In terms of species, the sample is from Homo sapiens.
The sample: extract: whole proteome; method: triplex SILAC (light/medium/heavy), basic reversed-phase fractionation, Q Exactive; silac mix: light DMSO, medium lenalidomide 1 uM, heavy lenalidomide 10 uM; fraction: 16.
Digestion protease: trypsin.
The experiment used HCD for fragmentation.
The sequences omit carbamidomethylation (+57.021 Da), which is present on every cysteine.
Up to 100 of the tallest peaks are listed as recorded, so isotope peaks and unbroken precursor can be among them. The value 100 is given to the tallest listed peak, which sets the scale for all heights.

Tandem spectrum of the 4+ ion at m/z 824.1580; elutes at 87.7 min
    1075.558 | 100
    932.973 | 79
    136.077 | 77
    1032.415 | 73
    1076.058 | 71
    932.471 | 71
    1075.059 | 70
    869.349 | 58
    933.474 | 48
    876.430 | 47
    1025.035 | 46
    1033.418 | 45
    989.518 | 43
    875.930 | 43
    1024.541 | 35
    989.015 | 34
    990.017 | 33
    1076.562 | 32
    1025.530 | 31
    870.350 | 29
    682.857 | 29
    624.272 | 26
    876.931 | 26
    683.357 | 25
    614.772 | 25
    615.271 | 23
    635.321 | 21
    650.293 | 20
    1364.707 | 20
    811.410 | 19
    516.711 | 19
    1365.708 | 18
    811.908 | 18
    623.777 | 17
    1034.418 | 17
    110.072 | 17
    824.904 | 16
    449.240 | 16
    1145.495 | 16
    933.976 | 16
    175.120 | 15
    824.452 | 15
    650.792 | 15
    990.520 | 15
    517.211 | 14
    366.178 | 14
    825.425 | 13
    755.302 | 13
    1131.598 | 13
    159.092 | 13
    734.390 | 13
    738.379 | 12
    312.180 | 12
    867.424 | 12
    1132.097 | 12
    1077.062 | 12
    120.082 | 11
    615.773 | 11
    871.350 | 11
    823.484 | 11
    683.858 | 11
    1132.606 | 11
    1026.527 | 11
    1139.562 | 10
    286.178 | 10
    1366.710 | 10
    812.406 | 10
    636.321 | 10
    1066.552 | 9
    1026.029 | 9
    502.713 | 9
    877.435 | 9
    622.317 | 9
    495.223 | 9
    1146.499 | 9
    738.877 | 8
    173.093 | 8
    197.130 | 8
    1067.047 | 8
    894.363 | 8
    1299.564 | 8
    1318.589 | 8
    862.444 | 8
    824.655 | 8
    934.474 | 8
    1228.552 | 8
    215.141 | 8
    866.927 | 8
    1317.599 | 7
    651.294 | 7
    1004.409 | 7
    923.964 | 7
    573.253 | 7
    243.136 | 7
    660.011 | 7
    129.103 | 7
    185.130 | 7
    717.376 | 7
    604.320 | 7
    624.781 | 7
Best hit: DLHEEMNYITAIIEEQPKNYQVWHHR
How sure: secure, 99%
Formula: C147H217N41O44S; Calculated mass: 3292.5724 Da; Explained intensity: 91%; Protein: Protein farnesyltransferase/geranylgeranyltransferase type-1 subunit alpha (FNTA, P49354); Residues: 147-172; Taxon: Homo sapiens; Neutral mass: 3292.603 Da; Order not shown by the fragments: D1-H3, E15-Q16, P17-K18, N19-Y20
Marked peaks:
110.072  Imm-H
136.077  Imm-Y
159.092  Imm-W
173.093  int(TA)
175.120  y1
185.130  int(AI)
197.130  int(IT-H2O)
215.141  int(IT)
243.136  int(IE)
286.178  int(ITA)
312.180  y2
366.178  b3
449.240  y3
495.223  b4
516.711  b8++
517.211  b8++ M+1
573.253  b9++
614.772  b10-H2O++
615.271  b10-H2O++ M+1
615.773  b10-H2O++ M+2
623.777  b10++
624.272  b5
635.321  y4
636.321  y4 M+1
650.293  b11-H2O++
650.792  b11-H2O++ M+1
651.294  b11-H2O++ M+2
682.857  y10++
683.357  y10++ M+1
683.858  y10++ M+2
734.390  y5
738.379  y11-NH3++
738.877  y11-NH3++ M+1
755.302  b6
811.410  y12++
811.908  y12++ M+1
812.406  y12++ M+2
862.444  y6
866.927  y13-H2O++
867.424  y13-NH3++
869.349  b7
870.350  b7 M+1
871.350  b7 M+2
875.930  y13++
876.430  y13++ M+1
876.931  y13++ M+2
877.435  y13++ M+3
923.964  y14-NH3++
932.471  y14++
932.973  y14++ M+1
933.474  y14++ M+2
933.976  y14++ M+3
989.015  y15++
989.518  y15++ M+1
990.017  y15++ M+2
990.520  y15++ M+3
1024.541  y16++
1025.035  y16++ M+1
1025.530  y16++ M+2
1026.029  y16++ M+3
1032.415  b8
1033.418  b8 M+1
1034.418  b8 M+2
1066.552  y17-NH3++
1067.047  y17-NH3++ M+1
1075.059  y17++
1075.558  y17++ M+1
1076.058  y17++ M+2
1076.562  y17++ M+3
1131.598  y18++
1132.097  y18++ M+1
1132.606  y18++ M+2
1139.562  y8
1145.495  b9
1146.499  b9 M+1
1299.564  b11-H2O
1317.599  b11
1364.707  y10
1365.708  y10 M+1
1366.710  y10 M+2